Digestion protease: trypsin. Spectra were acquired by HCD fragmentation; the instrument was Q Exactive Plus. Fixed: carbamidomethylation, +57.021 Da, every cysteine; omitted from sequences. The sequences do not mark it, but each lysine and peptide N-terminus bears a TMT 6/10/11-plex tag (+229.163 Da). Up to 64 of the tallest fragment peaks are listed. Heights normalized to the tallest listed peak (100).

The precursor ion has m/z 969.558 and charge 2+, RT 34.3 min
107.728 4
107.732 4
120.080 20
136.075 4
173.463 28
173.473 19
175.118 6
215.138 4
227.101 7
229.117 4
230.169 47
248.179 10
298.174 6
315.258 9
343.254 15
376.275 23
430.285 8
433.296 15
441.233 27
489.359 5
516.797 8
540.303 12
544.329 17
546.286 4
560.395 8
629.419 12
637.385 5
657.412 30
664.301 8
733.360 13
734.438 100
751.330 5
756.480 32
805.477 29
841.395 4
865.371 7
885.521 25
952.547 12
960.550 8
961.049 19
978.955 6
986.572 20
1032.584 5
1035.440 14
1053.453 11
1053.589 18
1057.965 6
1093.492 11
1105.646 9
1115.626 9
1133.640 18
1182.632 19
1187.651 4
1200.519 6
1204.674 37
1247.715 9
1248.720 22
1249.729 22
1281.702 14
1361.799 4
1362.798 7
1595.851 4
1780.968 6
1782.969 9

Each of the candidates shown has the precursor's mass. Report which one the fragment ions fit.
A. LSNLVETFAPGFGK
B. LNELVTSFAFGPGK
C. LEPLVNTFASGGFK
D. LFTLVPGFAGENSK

Best fit: A
The b and y ions that match come to 19 for A, 10 for B, 4 for C and 3 for D.

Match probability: 0.99
Marked peaks:
376.275 → y1 +K
433.296 → y2 +G
637.385 → y4 +GF
734.438 → y5 +P
805.477 → y6 +A
952.547 → y7 +F
1053.589 → y8 +T
1182.632 → y9 +E
1281.702 → y10 +V
1595.851 → y13 +SNL
343.254 → b1 +L
430.285 → b2 +S
544.329 → b3 +N
657.412 → b4 +L
756.480 → b5 +V
885.521 → b6 +E
986.572 → b7 +T
1133.640 → b8 +F
1204.674 → b9 +A
1115.626 → b8-H2O
1187.651 → b9-NH3
315.258 → a1
629.419 → a4
1105.646 → a8
960.550 → p-H2O++
961.049 → p-NH3++
229.117 → int VE
120.080 → imm F
230.169 → intact tag